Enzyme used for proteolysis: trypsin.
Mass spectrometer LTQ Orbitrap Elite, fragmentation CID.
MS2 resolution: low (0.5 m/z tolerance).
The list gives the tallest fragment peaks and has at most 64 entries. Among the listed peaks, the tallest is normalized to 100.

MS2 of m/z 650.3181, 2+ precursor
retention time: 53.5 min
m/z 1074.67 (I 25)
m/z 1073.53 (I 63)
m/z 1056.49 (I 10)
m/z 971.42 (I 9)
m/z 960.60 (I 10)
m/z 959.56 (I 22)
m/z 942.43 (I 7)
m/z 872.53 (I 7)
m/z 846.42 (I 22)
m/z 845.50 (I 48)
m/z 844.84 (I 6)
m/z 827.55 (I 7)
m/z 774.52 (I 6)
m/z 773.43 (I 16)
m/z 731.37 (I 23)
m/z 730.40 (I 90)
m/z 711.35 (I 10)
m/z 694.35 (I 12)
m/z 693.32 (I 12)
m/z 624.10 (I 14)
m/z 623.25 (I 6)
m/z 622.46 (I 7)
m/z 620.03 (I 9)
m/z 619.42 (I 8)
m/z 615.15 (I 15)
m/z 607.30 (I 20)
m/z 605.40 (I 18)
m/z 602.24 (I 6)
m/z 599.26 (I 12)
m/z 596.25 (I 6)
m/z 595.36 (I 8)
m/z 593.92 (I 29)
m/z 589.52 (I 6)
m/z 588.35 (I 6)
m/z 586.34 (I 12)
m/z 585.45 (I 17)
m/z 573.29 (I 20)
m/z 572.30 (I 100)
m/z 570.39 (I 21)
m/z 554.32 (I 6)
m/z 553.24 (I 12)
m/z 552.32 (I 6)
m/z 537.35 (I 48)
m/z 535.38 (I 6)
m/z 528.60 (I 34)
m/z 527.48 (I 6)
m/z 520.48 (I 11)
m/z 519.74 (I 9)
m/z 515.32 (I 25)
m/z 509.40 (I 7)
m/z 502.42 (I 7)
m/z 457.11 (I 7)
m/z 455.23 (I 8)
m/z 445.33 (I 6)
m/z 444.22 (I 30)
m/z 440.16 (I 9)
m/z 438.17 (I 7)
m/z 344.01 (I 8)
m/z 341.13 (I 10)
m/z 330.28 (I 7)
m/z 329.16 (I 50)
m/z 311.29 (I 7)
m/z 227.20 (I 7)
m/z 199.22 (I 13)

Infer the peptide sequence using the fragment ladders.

Given a precursor m/z of 650.3181 and a charge of 2+, the neutral mass equals 1298.622 Da.

y fragments, read from the C-terminus, starting with one water and one proton (19.018):
y 329.16: +310.14 = a gap that could be F + Y, or M(+15.99) + Y
y 444.22: +115.06 = D
y 515.32: +71.10 = A
y 572.30: +56.98 = G
y 730.40: +158.10 = a gap that could be A + S, or G + T
y 845.50: +115.10 = D
y 959.56: +114.06 = N
y 1073.53: +113.97 = N
Mass difference, last y ion to MH+: 226.10 = a gap that could be E + P, or L/I + L/I

The b ladder begins at 1.007 (a proton) and is read from the N-terminus:
b2 227.20: +226.19 = a gap that could be E + P, or L/I + L/I
b3 341.13: +113.93 = N
b4 455.23: +114.10 = N
b5 570.39: +115.16 = D
b 971.42: +401.03 = a stretch that the mass alone does not identify
Interval from the last b ion to the full peptide (MH+ less H2O): 310.20 = a gap that could be F + Y, or M(+15.99) + Y

Combined: [gap 226.19]NND[gap 158.10]GAD[gap 310.14]. These steps give only the mass of each gap.

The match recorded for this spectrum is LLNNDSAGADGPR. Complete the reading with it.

- LL: calculated 226.168, observed 226.19
- SA: calculated 158.069, observed 158.10
- GPR: calculated 310.175, observed 310.14
Peptide mass: 1298.621 Da (calculated).

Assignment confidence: high
Fragment annotation:
329.16  y3
444.22  y4
515.32  y5
572.30  y6
730.40  y8
845.50  y9
959.56  y10
1073.53  y11
537.35  y11^2
593.92  y12^2
227.20  b2
341.13  b3
455.23  b4
570.39  b5
971.42  b10
311.29  y3-H2O
827.55  y9-H2O
942.43  y10-NH3
1056.49  y11-NH3
438.17  b4-NH3
552.32  b5-H2O
553.24  b5-NH3
711.35  b7-NH3
199.22  a2
445.33  y4 M+1
573.29  y6 M+1
731.37  y8 M+1
846.42  y9 M+1
960.60  y10 M+1
1074.67  y11 M+1